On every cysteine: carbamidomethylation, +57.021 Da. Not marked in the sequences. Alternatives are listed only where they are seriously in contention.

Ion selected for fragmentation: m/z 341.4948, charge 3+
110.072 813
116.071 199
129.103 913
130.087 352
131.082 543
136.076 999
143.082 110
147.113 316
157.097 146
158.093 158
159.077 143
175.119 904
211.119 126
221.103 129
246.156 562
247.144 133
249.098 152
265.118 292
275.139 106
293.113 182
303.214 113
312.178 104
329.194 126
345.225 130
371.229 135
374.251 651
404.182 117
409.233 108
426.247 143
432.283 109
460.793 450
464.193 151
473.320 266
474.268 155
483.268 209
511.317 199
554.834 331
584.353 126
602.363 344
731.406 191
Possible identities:
#1 DGTEHGPGPR, probability 90%
Mods: none | Calculated mass: 1021.4577 Da | Cleavages seen: 4 of 9 | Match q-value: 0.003 | From protein: 7SK snRNA methylphosphate capping enzyme (Mepce, Q8K3A9) | Protein's organism: Mus musculus | Observed mass: 1021.463 Da | Order not shown by the fragments: D1-H5, G8-P9
Interpreted peaks: 175.12 y1, 329.19 y3, 426.25 y4, 483.27 y5, 158.09 y1-NH3, 110.07 immonium H

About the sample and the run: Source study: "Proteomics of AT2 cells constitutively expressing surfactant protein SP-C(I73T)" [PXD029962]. Sample species: Mus musculus. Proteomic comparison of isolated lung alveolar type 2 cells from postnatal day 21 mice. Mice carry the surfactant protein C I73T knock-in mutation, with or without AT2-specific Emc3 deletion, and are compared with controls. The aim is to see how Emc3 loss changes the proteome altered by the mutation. Sample conditions: strain: C57BL/6J; material: isolated lung alveolar type 2 cells; genotype: wild type (WT/CreERT). Proteins were cut into peptides with trypsin. Setup: Q Exactive HF, HCD.